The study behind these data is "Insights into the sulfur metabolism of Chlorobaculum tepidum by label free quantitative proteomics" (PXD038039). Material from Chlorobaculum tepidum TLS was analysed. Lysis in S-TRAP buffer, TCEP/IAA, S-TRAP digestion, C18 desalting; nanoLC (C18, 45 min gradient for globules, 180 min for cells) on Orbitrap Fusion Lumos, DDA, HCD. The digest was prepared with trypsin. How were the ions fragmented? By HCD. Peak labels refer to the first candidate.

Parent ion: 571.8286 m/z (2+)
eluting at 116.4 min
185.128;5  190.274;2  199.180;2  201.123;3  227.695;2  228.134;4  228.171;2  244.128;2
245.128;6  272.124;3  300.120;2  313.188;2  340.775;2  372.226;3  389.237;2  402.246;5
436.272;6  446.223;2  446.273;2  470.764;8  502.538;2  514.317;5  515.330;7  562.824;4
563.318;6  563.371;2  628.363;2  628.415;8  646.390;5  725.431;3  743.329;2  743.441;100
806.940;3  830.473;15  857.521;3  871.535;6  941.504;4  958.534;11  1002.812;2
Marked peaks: b2 = 185.128 | internal LN = 228.134 | b3 = 313.188 | y6++ = 372.226 | y3 = 402.246 | y8-H2O++ = 470.764 | y4 = 515.330 | precursor-H2O++ = 562.824 | precursor-NH3++ = 563.318 | y5 = 628.415 | y6-H2O = 725.431 | y6 = 743.441 | y7 = 830.473 | y8-NH3 = 941.504 | y8 = 958.534
Likeliest peptide: ALQSDILNLR, confident
PTMs: none; Calculated monoisotopic mass: 1141.6455 Da; Matched intensity: 72%; Bond coverage: 6 of 9; From protein: RecBCD enzyme subunit RecC (recC, Q8KDI2); Observed mass: 1141.643 Da; Order taken from the database: A1-L2, N8-R10